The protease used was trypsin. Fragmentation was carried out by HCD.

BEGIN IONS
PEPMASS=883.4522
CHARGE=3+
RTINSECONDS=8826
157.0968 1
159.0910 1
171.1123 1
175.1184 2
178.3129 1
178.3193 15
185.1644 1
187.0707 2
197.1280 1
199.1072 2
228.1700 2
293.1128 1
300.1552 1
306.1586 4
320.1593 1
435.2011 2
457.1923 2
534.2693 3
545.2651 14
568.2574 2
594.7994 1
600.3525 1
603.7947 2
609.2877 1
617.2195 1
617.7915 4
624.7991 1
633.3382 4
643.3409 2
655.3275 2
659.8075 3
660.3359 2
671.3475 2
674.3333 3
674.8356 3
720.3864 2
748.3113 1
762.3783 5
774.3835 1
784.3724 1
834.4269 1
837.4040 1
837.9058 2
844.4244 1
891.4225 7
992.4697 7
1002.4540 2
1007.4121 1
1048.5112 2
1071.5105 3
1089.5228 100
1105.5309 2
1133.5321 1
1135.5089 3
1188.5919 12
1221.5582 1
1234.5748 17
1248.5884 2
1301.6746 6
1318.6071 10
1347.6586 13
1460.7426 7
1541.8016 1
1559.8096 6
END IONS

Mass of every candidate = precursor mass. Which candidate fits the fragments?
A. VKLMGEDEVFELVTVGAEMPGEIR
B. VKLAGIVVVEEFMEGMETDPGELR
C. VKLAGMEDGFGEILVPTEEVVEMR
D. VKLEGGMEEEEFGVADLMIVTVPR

C: VKLAGMEDGFGEILVPTEEVVEMR.

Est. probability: 99%
Interpreted peaks:
1089.5228	y9
1234.5748	b12
545.2651	y9++
1347.6586	b13
1188.5919	y10
1460.7426	b14
992.4697	y8
891.4225	y7
1301.6746	y11
1559.8096	b15
762.3783	y6
617.7915	b12++
633.3382	y5
306.1586	y2
674.8356	b13++ isotope
534.2693	y4
1071.5105	y9-H2O
674.3333	b13++
199.1072	int. PT
457.1923	int. PTEE
1048.5112	b10
175.1184	y1
435.2011	y3
187.0707	int. GE
1105.5309	b11
228.1700	b2
655.3275	int. PTEEVV
594.7994	y10++
600.3525	b6
844.4244	b8
171.1123	int. PT-CO
197.1280	int. VP
1541.8016	b15-H2O
300.1552	int. GEI